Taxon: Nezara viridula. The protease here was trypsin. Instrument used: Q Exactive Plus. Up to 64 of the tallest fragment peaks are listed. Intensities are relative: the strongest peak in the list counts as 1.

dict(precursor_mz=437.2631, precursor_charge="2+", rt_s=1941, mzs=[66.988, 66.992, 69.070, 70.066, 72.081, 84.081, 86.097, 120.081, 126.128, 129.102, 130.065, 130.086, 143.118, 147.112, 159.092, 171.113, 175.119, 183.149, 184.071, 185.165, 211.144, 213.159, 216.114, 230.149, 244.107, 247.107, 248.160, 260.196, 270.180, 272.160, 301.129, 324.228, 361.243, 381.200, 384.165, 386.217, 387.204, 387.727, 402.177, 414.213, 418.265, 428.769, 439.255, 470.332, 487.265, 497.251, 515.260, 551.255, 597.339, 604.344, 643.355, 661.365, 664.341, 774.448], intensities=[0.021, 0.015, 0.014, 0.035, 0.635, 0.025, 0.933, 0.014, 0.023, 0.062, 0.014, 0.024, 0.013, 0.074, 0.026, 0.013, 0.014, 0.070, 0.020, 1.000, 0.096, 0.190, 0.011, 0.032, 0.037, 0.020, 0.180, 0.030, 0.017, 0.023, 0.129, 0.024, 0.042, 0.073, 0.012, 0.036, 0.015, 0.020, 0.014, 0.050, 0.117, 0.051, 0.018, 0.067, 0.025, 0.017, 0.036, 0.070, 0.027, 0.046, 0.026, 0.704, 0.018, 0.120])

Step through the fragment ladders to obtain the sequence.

Charge 2+ and m/z 437.2631 put the neutral mass of the precursor at 872.512 Da.

From a start of water plus a proton (19.018), the y ions read from the C-terminal end:
y1 147.112: +128.094 = K
y2 248.160: +101.048 = T
y3 361.243: +113.083 = L/I
y4 418.265: +57.022 = G
y5 604.344: +186.079 = W
y6 661.365: +57.021 = G
y7 774.448: +113.083 = L/I
MH+ minus the last y ion: 99.07 = V

Start at 1.007 (a proton) and follow the b series from the N-terminus:
b2 213.159: +212.152 = perhaps L/I + V (order unknown)
b3 270.180: +57.021 = G

The matching peptide is VIGWGLTK; 872.512 Da is its calculated mass. The masses do not tell L from I, so that choice is not read from the ladders.

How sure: 0.99
Labelled peaks: y1 (147.112) | y2 (248.160) | y3 (361.243) | y4 (418.265) | y5 (604.344) | y6 (661.365) | y7 (774.448) | y7^2+ (387.727) | b2 (213.159) | b3 (270.180) | y1-H2O (129.102) | y1-NH3 (130.086) | y2-H2O (230.149) | y6-H2O (643.355) | a2 (185.165) | internal IG-CO (143.118) | internal IG (171.113) | internal GW-CO (216.114) | internal GW (244.107) | internal GLT (272.160) | internal GWG (301.129) | internal IGWG (414.213) | Imm-V (72.081) | Imm-K-NH3 (84.081) | Imm-L/I (86.097) | Imm-W (159.092)